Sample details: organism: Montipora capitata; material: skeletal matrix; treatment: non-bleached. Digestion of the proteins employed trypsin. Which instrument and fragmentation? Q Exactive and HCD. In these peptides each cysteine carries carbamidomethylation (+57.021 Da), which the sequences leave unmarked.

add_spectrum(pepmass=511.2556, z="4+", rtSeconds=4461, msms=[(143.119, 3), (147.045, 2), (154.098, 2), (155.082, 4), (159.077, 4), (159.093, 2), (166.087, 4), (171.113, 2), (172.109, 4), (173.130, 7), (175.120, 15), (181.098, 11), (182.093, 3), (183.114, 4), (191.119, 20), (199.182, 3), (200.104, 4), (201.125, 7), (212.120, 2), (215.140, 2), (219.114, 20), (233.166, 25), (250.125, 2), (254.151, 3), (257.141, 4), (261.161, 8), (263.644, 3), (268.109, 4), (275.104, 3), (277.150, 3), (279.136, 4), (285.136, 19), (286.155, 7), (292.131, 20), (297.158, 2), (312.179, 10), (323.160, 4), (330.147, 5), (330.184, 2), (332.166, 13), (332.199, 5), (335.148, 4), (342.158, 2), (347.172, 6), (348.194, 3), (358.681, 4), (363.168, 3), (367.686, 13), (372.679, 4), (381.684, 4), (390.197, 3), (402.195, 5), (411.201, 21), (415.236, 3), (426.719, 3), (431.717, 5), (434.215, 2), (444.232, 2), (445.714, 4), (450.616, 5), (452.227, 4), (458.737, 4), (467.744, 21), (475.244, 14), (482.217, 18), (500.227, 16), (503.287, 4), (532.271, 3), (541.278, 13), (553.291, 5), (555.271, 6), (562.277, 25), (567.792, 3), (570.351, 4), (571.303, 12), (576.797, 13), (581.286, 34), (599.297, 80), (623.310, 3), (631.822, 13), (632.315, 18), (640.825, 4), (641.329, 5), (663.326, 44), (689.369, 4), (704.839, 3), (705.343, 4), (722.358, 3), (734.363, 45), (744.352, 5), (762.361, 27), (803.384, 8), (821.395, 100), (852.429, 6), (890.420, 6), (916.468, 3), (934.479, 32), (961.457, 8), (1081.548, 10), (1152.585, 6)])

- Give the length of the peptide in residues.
  Number of residues: 18.

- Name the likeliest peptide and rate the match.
  FHGGTVYQAFLSATSYHR, almost certain

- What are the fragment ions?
  175.12 [y1+], 312.18 [y2+], 475.24 [y3+], 562.28 [y4+], 663.33 [y5+], 332.17 [y5++], 734.36 [y6+], 367.69 [y6++], 821.40 [y7+], 411.20 [y7++], 934.48 [y8+], 467.74 [y8++], 1081.55 [y9+], 541.28 [y9++], 1152.59 [y10+], 576.80 [y10++], 640.83 [y11++], 722.36 [y12++], 632.32 [y17+++], 285.14 [b2+], 342.16 [b3+], 500.23 [b5+], 599.30 [b6+], 762.36 [b7+], 381.68 [b7++], 890.42 [b8+], 445.71 [b8++], 961.46 [b9+], 323.16 [y5-H2O++], 358.68 [y6-H2O++], 803.38 [y7-H2O+], 402.20 [y7-H2O++], 916.47 [y8-H2O+], 458.74 [y8-H2O++], 532.27 [y9-H2O++], 567.79 [y10-H2O++], 631.82 [y11-H2O++], 482.22 [b5-H2O+], 581.29 [b6-H2O+], 744.35 [b7-H2O+], 372.68 [b7-H2O++], 257.14 [a2+], 571.30 [a6+], 159.08 [internal GT], 172.11 [internal QA-CO], 173.13 [internal TV-CO], 183.11 [internal TV-H2O], 191.12 [internal AF-CO], 200.10 [internal QA], 201.13 [internal TV], 219.11 [internal AF], 233.17 [internal FL-CO], 261.16 [internal FL], 292.13 [internal YQ], 330.18 [internal FLS-H2O], 332.20 [internal AFL], 347.17 [internal QAF], 348.19 [internal FLS], 363.17 [internal YQA], 641.33 [y11++ iso1]